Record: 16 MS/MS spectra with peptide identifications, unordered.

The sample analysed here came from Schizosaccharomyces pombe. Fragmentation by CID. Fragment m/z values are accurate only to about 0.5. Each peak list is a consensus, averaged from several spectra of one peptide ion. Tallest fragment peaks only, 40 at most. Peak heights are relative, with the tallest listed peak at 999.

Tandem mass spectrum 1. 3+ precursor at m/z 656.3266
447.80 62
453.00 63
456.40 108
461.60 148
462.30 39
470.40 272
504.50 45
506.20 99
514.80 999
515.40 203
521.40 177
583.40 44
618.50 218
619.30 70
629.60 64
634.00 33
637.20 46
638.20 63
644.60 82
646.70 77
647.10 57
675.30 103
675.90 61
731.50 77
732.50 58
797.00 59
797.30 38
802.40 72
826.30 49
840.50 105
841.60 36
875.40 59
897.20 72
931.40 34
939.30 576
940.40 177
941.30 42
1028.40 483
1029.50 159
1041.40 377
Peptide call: VM[+15.9949]HNVDNIPEALNESLR
Est. probability: 99%
Peak annotations: 461.60 b8-H2O++ or b8-NH3++, 470.40 b8++, 506.20 y9-NH3++ or y9-H2O++, 514.80 y9++, 583.40 b10++, 618.50 y5 or b11++, 675.30 b12++, 731.50 y6, 797.00 b14++, 802.40 y7, 826.30 b7, 840.50 b15++, 931.40 y8, 939.30 b8, 940.40 b8 13C, 1028.40 y9, 1029.50 y9 13C

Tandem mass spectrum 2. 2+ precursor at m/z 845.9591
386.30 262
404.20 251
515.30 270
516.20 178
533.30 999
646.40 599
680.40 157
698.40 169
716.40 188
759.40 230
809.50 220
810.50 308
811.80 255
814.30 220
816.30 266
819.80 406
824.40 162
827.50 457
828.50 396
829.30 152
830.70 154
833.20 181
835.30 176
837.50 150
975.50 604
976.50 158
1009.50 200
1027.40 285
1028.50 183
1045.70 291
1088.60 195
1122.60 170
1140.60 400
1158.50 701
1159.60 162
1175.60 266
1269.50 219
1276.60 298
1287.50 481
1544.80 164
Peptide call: STLITSLESLIEEQK
Est. probability: 99%
Peak annotations: 386.30 y3-H2O, 404.20 y3, 515.30 y4-H2O, 533.30 y4, 646.40 y5, 698.40 b7-H2O, 716.40 b7, 759.40 y6, 827.50 b8-H2O, 975.50 y8, 976.50 y8 13C, 1045.70 b10, 1088.60 y9, 1140.60 b11-H2O, 1158.50 b11, 1159.60 b11 13C, 1175.60 y10, 1276.60 y11, 1287.50 b12, 1544.80 b14

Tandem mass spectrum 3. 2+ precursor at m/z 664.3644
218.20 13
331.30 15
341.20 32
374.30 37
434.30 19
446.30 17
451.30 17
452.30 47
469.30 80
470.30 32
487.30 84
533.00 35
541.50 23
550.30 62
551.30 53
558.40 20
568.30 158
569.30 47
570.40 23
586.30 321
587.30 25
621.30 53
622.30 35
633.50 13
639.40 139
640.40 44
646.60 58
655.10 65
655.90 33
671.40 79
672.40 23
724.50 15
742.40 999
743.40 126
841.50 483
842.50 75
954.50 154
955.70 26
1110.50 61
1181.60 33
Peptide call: TSGQLVAPQDIAK
Est. probability: 99%
Peak annotations: 331.30 y3, 374.30 b4, 446.30 y4, 469.30 b5-H2O, 487.30 b5, 558.40 a6, 568.30 b6-H2O, 586.30 b6, 587.30 b6 13C, 639.40 b7-H2O, 671.40 y6, 672.40 y6 13C, 742.40 y7, 743.40 y7 13C, 841.50 y8, 842.50 y8 13C, 954.50 y9, 1110.50 b11, 1181.60 b12

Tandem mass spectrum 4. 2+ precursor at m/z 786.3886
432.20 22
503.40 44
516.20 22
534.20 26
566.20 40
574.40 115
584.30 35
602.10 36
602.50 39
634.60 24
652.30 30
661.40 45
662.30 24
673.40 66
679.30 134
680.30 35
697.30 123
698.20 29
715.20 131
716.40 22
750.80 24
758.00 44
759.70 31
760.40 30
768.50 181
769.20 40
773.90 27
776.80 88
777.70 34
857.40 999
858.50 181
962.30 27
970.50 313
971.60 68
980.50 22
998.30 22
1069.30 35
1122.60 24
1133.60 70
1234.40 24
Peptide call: YSSTYLPSVAAEQR
Est. probability: 99%
Peak annotations: 432.20 y3, 503.40 y4, 574.40 y5, 584.30 b5-H2O, 602.10 b5, 661.40 y12++, 673.40 y6, 697.30 b6-H2O, 698.20 b6-H2O 13C, 715.20 b6, 760.40 y7, 857.40 y8, 858.50 y8 13C, 970.50 y9, 971.60 y9 13C, 980.50 b9-H2O, 998.30 b9, 1122.60 b11-H2O, 1133.60 y10

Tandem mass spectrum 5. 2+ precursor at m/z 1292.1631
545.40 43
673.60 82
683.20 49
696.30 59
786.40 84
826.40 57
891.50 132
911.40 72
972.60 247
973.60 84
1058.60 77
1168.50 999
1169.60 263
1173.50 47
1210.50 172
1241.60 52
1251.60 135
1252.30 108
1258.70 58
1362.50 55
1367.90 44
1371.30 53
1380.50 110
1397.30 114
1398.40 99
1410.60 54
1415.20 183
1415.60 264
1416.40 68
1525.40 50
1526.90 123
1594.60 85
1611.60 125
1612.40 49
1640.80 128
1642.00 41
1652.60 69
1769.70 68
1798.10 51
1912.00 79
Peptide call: TNLLEDEQDDIEPVWLQLATLK
Est. probability: 90%
Peak annotations: 545.40 y5, 673.60 y6, 786.40 y7, 972.60 y8, 973.60 y8 13C, 1058.60 b9, 1168.50 y10, 1169.60 y10 13C, 1173.50 b10, 1241.60 y21++, 1410.60 y12, 1415.60 b12, 1416.40 b12 13C, 1594.60 b14-NH3, 1611.60 b14, 1612.40 b14 13C, 1640.80 y14, 1642.00 y14 13C, 1769.70 a15

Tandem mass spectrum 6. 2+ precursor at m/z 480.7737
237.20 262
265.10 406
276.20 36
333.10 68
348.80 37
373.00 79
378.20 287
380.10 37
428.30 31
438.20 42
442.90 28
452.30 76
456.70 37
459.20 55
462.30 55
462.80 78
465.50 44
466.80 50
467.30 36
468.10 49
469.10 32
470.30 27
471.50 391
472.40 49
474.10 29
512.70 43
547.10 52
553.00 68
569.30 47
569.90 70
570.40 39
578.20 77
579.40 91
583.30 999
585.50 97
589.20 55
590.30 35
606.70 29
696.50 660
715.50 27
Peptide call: TYIPLPEK
Est. probability: 95%
Peak annotations: 237.20 a2, 265.10 b2, 276.20 y2, 378.20 b3, 471.50 precursor-H2O++, 583.30 y5, 696.50 y6

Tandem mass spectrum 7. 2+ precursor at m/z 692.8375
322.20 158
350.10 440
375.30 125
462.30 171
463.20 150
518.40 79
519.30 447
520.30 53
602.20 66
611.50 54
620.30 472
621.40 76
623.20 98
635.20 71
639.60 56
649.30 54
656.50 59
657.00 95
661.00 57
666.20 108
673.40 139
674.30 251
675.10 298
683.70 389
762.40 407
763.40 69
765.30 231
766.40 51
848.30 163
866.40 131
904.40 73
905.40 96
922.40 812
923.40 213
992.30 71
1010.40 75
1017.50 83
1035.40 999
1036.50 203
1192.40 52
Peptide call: YWLC[+57.0215]AATGSSIR
Est. probability: 99%
Peak annotations: 322.20 a2, 350.10 b2, 375.30 y3, 462.30 y4, 463.20 b3, 518.40 y10++, 519.30 y5, 520.30 y5 13C, 611.50 y11++, 620.30 y6, 621.40 y6 13C, 623.20 b4, 666.20 a5, 673.40 y7-H2O, 674.30 y7-NH3, 683.70 precursor-H2O++, 762.40 y8, 763.40 y8 13C, 765.30 b6, 766.40 b6 13C, 848.30 b7-H2O, 866.40 b7, 904.40 y9-H2O, 905.40 b8-H2O or y9-NH3, 922.40 y9, 923.40 b8, 992.30 b9-H2O, 1010.40 b9, 1017.50 y10-H2O, 1035.40 y10, 1036.50 y10 13C, 1192.40 b11-H2O

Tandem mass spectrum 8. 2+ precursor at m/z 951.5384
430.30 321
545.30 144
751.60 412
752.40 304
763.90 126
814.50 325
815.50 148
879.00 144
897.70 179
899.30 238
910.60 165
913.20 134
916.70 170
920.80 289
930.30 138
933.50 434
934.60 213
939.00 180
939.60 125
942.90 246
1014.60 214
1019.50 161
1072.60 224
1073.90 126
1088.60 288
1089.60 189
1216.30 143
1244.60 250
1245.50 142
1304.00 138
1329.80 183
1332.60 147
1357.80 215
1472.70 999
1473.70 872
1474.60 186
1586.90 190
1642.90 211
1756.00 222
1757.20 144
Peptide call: SVVDLSGRPYAVIDLGLK
Est. probability: 90%
Peak annotations: 430.30 y4, 545.30 y5, 751.60 y14++, 814.50 b8, 815.50 b8 13C, 1088.60 y10, 1089.60 y10 13C, 1244.60 b12 or y11, 1329.80 a13, 1357.80 b13, 1472.70 b14, 1473.70 b14 13C, 1642.90 b16, 1756.00 b17, 1757.20 b17 13C

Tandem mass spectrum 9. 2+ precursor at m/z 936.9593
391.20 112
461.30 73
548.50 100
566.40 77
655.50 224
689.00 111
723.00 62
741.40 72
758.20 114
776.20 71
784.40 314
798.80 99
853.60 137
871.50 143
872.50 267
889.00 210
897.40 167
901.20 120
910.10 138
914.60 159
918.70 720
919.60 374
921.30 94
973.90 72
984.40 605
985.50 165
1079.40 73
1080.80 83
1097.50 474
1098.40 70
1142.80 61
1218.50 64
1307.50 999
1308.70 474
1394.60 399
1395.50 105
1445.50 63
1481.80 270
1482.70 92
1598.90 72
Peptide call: YDLSSPILSLEYTDEK
Est. probability: 99%
Peak annotations: 391.20 y3, 461.30 b4-H2O, 566.40 b5, 655.50 y5, 689.00 y12-H2O++, 741.40 y13++, 758.20 b7-H2O, 776.20 b7, 784.40 y6, 871.50 b8-H2O, 897.40 y7, 984.40 y8, 985.50 y8 13C, 1079.40 y9-H2O, 1097.50 y9, 1098.40 y9 13C, 1218.50 b11, 1307.50 y11, 1308.70 y11 13C, 1394.60 y12, 1395.50 y12 13C, 1481.80 y13

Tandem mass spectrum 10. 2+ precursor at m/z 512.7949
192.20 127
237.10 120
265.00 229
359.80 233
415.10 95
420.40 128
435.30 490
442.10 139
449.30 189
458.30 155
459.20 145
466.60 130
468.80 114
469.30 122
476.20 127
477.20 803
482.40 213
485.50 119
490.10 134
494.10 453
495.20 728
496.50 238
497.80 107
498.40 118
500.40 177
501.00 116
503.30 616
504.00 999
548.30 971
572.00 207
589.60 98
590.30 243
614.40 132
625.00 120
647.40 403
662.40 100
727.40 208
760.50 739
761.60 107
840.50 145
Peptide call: YTLVLPYR
Est. probability: 99%
Peak annotations: 237.10 a2, 265.00 b2, 435.30 y3, 449.30 a4, 477.20 b4, 504.00 precursor-H2O++, 548.30 y4, 590.30 b5, 647.40 y5, 760.50 y6, 761.60 y6 13C

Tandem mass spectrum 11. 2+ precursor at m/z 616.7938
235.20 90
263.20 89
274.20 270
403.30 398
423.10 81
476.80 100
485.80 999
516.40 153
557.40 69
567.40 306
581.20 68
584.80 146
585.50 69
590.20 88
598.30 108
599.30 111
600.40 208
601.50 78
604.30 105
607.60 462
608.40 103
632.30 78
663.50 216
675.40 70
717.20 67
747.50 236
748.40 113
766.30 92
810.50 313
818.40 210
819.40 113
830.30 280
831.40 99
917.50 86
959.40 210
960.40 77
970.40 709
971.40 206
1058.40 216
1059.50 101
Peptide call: VYC[+57.0215]M[+15.9949]FLEVR
Est. probability: 99%
Peak annotations: 235.20 a2, 263.20 b2, 274.20 y2, 403.30 y3, 423.10 b3, 485.80 y7++, 516.40 y4, 567.40 y8++, 607.60 precursor-H2O++, 663.50 y5, 717.20 b5, 810.50 y6, 830.30 b6, 831.40 b6 13C, 959.40 b7, 960.40 b7 13C, 970.40 y7, 971.40 y7 13C, 1058.40 b8, 1059.50 b8 13C

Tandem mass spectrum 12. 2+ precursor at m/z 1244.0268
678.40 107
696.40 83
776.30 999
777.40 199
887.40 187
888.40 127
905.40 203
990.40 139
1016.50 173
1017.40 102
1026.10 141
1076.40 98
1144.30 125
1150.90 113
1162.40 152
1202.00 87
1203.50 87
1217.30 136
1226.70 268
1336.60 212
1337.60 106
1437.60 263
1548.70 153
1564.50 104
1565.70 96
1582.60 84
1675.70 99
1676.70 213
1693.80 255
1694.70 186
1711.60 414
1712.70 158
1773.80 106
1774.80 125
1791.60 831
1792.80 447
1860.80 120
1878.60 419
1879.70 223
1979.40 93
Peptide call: STFTATSPEQTSSEQEPC[+57.0215]GDEAK
Est. probability: 99%
Peak annotations: 678.40 b7-H2O, 696.40 b7, 776.30 y7, 777.40 y7 13C, 887.40 y8-H2O or y16-H2O++, 905.40 y8, 990.40 y18++, 1016.50 y9-NH3, 1017.40 y9-NH3 13C, 1026.10 y19++, 1076.40 y20++, 1144.30 y10-H2O, 1162.40 y10, 1336.60 y12, 1337.60 y12 13C, 1437.60 y13, 1582.60 b15, 1676.70 y15-H2O, 1693.80 b16-H2O, 1711.60 b16, 1712.70 b16 13C, 1773.80 y16-H2O, 1774.80 y16-H2O 13C, 1791.60 y16, 1860.80 y17-H2O, 1878.60 y17, 1879.70 y17 13C

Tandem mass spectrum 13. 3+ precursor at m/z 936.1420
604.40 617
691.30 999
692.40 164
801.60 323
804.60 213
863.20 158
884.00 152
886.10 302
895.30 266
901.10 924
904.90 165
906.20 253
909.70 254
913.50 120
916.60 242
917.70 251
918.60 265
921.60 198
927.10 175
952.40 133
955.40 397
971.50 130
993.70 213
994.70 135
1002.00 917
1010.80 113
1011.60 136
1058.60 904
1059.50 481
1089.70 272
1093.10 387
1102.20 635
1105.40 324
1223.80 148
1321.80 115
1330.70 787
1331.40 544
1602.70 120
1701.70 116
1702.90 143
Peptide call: VGEALQVGM[+15.9949]VGC[+57.0215]NTGLVSDVLSPFGGVK
Est. probability: 90%
Peak annotations: 604.40 y6, 691.30 y7, 692.40 y7 13C, 801.60 b16++, 886.10 b18-H2O++, 901.10 b9, 952.40 b19++, 1002.00 b20++, 1058.60 b21++, 1093.10 b22-H2O++, 1102.20 b22++, 1105.40 y11, 1223.80 b24++, 1321.80 b27-H2O++, 1330.70 b27++, 1331.40 b13, 1602.70 b16, 1701.70 b17

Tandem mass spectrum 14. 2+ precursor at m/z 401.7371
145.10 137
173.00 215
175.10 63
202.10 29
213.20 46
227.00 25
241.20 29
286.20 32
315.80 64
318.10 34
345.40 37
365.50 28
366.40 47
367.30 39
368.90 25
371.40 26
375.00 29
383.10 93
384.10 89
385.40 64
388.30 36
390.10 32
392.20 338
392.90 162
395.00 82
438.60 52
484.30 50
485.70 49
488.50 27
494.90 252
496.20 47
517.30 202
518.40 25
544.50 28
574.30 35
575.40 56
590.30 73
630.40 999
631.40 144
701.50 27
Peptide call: TAIELGAK
Est. probability: 95%
Peak annotations: 145.10 a2, 173.00 b2, 286.20 b3, 388.30 y4, 392.90 precursor-H2O++, 517.30 y5, 518.40 y5 13C, 630.40 y6, 631.40 y6 13C, 701.50 y7

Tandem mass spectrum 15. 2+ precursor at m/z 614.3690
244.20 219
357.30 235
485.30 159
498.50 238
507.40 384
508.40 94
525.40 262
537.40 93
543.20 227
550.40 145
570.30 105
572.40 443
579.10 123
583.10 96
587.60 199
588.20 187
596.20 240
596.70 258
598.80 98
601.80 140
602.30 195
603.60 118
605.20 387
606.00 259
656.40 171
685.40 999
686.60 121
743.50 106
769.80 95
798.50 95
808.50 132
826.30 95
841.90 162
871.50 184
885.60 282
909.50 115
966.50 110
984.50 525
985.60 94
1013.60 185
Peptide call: TLQSIISQLPK
Est. probability: 99%
Peak annotations: 244.20 y2, 357.30 y3, 485.30 y4, 507.40 y9++, 525.40 b5-H2O, 543.20 b5, 572.40 y5, 605.20 precursor-H2O++, 656.40 b6, 685.40 y6, 686.60 y6 13C, 743.50 b7, 798.50 y7, 871.50 b8, 885.60 y8, 966.50 b9-H2O, 984.50 b9, 985.60 b9 13C, 1013.60 y9

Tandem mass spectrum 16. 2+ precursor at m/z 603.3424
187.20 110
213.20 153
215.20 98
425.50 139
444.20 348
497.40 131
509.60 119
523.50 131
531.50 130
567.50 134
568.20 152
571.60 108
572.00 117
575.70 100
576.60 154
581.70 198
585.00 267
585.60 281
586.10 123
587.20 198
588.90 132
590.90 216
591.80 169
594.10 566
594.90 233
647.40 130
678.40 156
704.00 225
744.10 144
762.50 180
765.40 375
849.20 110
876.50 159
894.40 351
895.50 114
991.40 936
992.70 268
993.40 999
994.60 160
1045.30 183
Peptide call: VIVESFSSPLK
Est. probability: 99%
Peak annotations: 213.20 b2, 444.20 y4, 497.40 y9++, 531.50 y5, 594.10 precursor-H2O++, 678.40 y6, 762.50 b7, 765.40 y7, 876.50 y8-H2O, 894.40 y8, 895.50 y8 13C, 993.40 y9, 994.60 y9 13C